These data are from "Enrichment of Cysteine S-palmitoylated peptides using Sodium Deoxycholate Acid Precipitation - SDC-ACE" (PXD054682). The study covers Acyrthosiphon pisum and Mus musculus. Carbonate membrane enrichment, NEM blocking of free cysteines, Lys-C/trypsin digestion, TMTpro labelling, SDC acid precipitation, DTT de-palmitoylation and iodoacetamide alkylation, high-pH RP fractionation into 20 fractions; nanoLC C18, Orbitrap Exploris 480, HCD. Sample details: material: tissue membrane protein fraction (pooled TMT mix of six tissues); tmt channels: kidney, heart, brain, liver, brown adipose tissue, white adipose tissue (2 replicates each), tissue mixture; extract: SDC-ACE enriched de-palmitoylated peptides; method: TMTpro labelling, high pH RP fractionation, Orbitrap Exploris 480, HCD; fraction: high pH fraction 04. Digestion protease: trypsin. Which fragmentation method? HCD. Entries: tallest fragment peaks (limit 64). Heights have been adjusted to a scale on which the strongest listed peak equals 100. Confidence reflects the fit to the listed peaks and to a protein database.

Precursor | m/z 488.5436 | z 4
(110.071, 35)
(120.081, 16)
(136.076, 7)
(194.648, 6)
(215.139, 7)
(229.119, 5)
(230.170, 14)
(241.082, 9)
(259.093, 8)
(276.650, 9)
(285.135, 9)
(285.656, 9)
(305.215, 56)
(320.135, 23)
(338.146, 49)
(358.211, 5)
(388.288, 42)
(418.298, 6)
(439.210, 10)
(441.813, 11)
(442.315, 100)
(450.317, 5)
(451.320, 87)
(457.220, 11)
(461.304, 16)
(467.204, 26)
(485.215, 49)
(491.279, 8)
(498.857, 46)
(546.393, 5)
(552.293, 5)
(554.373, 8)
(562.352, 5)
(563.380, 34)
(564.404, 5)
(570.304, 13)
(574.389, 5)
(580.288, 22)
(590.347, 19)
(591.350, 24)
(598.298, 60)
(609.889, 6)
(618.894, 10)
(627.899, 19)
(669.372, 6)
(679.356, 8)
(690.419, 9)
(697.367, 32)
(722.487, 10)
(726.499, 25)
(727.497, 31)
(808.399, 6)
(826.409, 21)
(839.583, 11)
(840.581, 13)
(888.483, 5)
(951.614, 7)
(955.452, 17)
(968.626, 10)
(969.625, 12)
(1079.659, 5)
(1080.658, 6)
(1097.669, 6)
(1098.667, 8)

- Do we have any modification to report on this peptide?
  Yes, the peptide bears a TMTpro tag on K10 and a TMTpro tag on K11.

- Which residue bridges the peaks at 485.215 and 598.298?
  Gap 113.083: leucine or isoleucine (L/I), residue mass 113.084.

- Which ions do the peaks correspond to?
  immonium H (110.071); immonium F (120.081); internal-VE (229.119); internal-EE-H2O (241.082); internal-EE (259.093); internal-HF (285.135); tag ion (305.215); b3-H2O+ (320.135); b3+ (338.146); y2++ (442.315); y1+ (451.320); a4+ (457.220); b4-H2O+ (467.204); b4+ (485.215); y3++ (498.857); internal-LK[TMTpro] (546.393); y4-H2O++ (554.373); y4++ (563.380); a5+ (570.304); b5-H2O+ (580.288); b5+ (598.298); y5-H2O++ (618.894); y5++ (627.899); a6+ (669.372); b6-H2O+ (679.356); b6+ (697.367); b7-H2O+ (808.399); b7+ (826.409); b8+ (955.452)

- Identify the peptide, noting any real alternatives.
  - EAHFLVEELK[TMTpro]K[TMTpro] (confidence 99%)

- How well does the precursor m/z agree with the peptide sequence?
  Theoretical m/z 488.5432; mass error +0.9 ppm.

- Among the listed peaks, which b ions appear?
  b3, b4, b5, b6, b7 and b8.

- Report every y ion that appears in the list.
  y1, y2, y3, y4 and y5.